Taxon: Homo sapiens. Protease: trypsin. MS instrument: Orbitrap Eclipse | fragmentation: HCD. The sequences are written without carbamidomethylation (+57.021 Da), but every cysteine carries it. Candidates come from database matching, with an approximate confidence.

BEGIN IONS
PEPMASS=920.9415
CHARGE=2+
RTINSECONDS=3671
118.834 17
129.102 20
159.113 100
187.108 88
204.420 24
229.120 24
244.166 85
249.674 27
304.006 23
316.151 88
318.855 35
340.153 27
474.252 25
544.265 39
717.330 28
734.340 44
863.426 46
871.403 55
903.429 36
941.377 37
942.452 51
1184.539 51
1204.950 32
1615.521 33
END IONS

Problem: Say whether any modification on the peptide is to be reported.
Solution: Nope.

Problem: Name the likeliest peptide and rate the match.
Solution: SVELDLNQAHMEETPK [99%]

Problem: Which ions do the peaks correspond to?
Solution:
129.10 y1-H2O
159.11 a2
187.11 b2
229.12 internal VE
244.17 y2
316.15 b3
474.25 y4
544.27 b5
734.34 y6
871.40 y7
1184.54 y10

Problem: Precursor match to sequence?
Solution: m/z calculated: 920.9409. Resulting error: +0.6 ppm.